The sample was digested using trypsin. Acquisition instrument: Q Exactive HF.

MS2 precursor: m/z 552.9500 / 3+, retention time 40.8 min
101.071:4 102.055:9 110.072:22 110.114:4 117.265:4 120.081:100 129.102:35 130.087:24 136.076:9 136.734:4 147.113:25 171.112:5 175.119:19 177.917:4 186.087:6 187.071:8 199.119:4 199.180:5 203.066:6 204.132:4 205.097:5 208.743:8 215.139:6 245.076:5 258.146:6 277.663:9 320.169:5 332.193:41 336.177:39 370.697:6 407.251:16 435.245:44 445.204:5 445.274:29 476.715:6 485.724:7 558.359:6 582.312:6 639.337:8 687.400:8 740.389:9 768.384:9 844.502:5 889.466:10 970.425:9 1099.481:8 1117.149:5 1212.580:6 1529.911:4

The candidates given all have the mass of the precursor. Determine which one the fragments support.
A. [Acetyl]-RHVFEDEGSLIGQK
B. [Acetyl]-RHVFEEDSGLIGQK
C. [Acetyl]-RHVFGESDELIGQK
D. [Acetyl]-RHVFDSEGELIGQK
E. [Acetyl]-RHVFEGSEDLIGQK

It's C: [Acetyl]-RHVFGESDELIGQK.

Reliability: very likely
Peak labels: 120.081 = immonium F, 435.245 = b3, 332.193 = y3, 336.177 = b2, 129.102 = y1-H2O, 445.274 = y4, 147.113 = y1, 130.087 = y1-NH3, 110.072 = immonium H, 407.251 = a3, 889.466 = y8, 970.425 = b8, 102.055 = immonium E, 768.384 = b6, 740.389 = a6, 187.071 = internal GE, 639.337 = b5, 1099.481 = b9, 687.400 = y6, 485.724 = b8++, 558.359 = y5, 258.146 = y2-NH3, 1212.580 = b10, 582.312 = b4, 203.066 = internal SD, 186.087 = internal GQ, 476.715 = b8-H2O++, 320.169 = b5++, 245.076 = internal DE, 205.097 = internal FG, 171.112 = internal IG, 199.119 = b1, 101.071 = immonium Q